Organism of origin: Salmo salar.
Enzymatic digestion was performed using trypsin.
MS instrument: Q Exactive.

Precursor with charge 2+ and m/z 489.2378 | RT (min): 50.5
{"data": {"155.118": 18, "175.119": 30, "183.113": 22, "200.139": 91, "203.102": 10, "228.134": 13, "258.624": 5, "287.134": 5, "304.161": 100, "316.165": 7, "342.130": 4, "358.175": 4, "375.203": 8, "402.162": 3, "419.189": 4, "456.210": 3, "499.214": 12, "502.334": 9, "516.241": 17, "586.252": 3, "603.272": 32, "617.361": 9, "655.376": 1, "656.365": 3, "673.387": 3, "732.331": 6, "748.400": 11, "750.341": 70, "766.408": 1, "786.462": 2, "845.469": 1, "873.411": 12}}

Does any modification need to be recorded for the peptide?
Negative.

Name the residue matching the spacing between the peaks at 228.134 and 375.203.
The step is 147.069; phenylalanine (F) has residue mass 147.068 and matches it.

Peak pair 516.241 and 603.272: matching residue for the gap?
The gap is 87.031, which matches serine (S), residue mass 87.032.

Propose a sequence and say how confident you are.
NLFSPDER, confident

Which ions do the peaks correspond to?
y1 at 175.119, a2 at 200.139, b2 at 228.134, y4^2 at 258.624, y2-17 at 287.134, y2 at 304.161, int. PDE at 342.130, b3-17 at 358.175, b3 at 375.203, y3-17 at 402.162, y3 at 419.189, y4-17 at 499.214, y4 at 516.241, y5-17 at 586.252, y5 at 603.272, y6-18 at 732.331, y6 at 750.341

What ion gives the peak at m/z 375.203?
The identity of the m/z 375.203 peak is b3: the first 3 residues (NLF), charge 1+.

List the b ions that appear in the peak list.
b2 and b3.

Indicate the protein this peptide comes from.
Coagulation factor XIII B chain isoform X1 (LOC106560552, A0ABM3CBD8), residues 292 to 299.